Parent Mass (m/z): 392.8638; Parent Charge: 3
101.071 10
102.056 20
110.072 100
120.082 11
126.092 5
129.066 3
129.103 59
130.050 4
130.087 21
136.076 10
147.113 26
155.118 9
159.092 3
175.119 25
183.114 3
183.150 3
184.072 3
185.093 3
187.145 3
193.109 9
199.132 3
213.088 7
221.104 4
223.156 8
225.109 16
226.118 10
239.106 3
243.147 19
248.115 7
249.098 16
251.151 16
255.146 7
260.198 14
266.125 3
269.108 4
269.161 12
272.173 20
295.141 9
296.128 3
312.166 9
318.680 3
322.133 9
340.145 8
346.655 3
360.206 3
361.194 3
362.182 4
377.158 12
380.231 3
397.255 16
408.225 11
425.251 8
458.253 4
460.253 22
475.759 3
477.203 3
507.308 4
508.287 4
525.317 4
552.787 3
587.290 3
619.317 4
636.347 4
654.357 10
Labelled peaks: 147.113 is y1, 260.198 is y2, 397.255 is y3, 199.132 is y3 2+, 525.317 is y4, 654.357 is y5, 243.147 is b2, 129.103 is y1-H2O, 130.087 is y1-NH3, 380.231 is y3-NH3, 507.308 is y4-H2O, 508.287 is y4-NH3, 636.347 is y5-H2O, 318.680 is y5-H2O 2+, 475.759 is y8-H3PO4 2+, 226.118 is b2-NH3, 312.166 is b3-H3PO4, 425.251 is b4-H3PO4, 360.206 is precursor-H3PO4 3+, 101.071 is imm Q, 102.056 is imm E, 110.072 is imm H
Candidates: {"KNS[+79.9663]LEQHLK": "99%"}
Mods: phosphorylation on S3
Calculated monoisotopic mass: 1175.5700 Da
Mass error: -0.4 ppm
Cleavages seen: 6 of 8
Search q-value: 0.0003
Protein match: RPEL repeat protein (NCU02453, V5IMH6)
Residues: 53-61
Measured neutral mass: 1175.570 Da
Residues whose order the peaks leave open: K1-N2, S3-L4

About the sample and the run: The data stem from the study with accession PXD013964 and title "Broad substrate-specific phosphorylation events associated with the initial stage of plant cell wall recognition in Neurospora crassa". The analysed material came from Neurospora crassa. Recorded for this sample: strain: FGSC 2489; genotype: wild type; medium: Vogel's salts, pre-grown on 2% sucrose; treatment: cellobiose; dose: 0.5%; time: 2 minute. Digestion: trypsin. Mass spectrometer used: Q Exactive.